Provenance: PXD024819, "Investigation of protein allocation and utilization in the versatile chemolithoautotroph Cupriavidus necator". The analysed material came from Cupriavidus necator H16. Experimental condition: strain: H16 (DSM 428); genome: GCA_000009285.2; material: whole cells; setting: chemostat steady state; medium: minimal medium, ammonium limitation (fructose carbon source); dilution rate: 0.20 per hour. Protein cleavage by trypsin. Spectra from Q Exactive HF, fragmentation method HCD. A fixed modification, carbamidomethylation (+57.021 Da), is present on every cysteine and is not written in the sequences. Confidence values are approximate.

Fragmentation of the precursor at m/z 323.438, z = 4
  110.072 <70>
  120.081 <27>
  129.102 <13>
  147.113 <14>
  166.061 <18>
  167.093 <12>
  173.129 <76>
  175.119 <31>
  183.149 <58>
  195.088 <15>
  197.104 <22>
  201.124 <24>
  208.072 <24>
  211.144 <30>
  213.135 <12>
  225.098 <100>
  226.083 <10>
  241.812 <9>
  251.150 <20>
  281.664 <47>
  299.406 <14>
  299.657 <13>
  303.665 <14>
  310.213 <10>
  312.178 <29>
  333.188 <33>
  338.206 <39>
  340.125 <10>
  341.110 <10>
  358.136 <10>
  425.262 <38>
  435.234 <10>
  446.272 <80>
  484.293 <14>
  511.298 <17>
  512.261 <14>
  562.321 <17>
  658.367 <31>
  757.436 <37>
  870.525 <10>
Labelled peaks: 147.11: y1 +K, 511.30: y5, 658.37: y6 +F, 757.44: y7 +V, 870.53: y8 +I, 484.29: y9 2+ +P, 129.10: y1-H2O, 310.21: internal PIV, 435.23: internal SHPI, 110.07: imm(H), 120.08: imm(F)
Interpretation: VSHPIVFGHAVK - near certain
Molecular formula: C61H95N17O14
Calculated monoisotopic mass: 1289.7244 Da
Share of listed intensity explained: 23%
Bonds covered: 6 of 11
Protein's organism: Cupriavidus necator
Order not fixed by the main ion series: V1-H3, G8-V11